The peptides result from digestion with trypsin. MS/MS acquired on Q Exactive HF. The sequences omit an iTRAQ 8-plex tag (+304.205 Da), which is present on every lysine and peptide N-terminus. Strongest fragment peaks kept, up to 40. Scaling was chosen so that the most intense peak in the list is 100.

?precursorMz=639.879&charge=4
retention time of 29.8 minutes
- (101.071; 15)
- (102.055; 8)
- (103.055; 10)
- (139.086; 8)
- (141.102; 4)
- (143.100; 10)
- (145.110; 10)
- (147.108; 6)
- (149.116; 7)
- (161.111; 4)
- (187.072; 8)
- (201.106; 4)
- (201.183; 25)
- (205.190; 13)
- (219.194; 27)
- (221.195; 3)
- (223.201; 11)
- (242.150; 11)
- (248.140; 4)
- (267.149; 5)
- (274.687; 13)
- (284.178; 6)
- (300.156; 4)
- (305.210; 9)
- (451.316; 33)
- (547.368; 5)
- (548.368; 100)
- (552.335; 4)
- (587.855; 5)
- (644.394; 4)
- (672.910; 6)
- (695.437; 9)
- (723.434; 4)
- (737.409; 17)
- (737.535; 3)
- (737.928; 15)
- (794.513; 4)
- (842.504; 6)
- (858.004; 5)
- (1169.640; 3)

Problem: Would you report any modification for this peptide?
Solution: No, none.

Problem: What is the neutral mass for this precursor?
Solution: 2555.487 Da [(m/z − 1.00728) × 4].

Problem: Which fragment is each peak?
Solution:
451.32,y1 +K
548.37,y2 +P
274.69,y2^2
695.44,y3 +F
842.50,y4 +F
552.34,b5^2
587.86,b6^2 +A
644.39,b7^2 +L
672.91,b8^2 +G
858.00,b11^2 +EIQ
187.07,int(DA)
242.15,int(IQ)
300.16,int(DAL)
101.07,imm(Q)
102.06,imm(E)
305.21,intact tag

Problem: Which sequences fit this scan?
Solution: KGPPDALGEIQFFPK (confident)

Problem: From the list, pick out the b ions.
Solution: b5, b6, b7, b8 and b11.

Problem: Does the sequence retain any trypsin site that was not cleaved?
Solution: Yes, 1; the enzyme did not cut after K1.

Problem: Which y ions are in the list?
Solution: y1, y2, y3 and y4.